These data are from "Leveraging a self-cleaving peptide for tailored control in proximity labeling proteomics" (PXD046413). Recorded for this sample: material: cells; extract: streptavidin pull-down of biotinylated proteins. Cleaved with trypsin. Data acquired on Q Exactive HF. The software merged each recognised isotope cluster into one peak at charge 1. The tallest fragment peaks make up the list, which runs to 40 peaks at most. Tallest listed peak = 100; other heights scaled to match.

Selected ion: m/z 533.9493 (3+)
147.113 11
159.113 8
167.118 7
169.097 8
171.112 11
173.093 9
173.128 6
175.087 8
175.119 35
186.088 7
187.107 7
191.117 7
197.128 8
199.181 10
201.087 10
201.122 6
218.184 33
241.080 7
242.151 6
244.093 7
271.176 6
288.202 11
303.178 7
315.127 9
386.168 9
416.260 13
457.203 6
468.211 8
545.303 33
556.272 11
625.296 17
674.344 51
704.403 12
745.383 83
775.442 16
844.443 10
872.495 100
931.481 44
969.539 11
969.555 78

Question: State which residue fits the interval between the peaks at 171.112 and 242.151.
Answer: Here the gap is 71.039, a match for alanine (A) with its residue mass of 71.037.

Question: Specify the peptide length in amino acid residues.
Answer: Residue count: 15.

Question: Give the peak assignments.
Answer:
m/z 159.113: int(SV-CO)
m/z 169.097: int(SV-H2O)
m/z 171.112: b2
m/z 173.093: int(AE-CO)
m/z 173.128: int(LS-CO)
m/z 175.119: y1
m/z 186.088: int(NA)
m/z 187.107: int(SV)
m/z 201.087: int(AE)
m/z 201.122: int(LS)
m/z 242.151: b3
m/z 244.093: int(EN)
m/z 271.176: y2-NH3
m/z 288.202: y2
m/z 315.127: int(AEN)
m/z 386.168: int(AAEN)
m/z 416.260: y3
m/z 468.211: b5-NH3
m/z 545.303: y4
m/z 556.272: b6
m/z 674.344: y5
m/z 745.383: y6
m/z 844.443: y7
m/z 931.481: y8

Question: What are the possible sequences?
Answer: VAAENALSVAEEQIR, 99%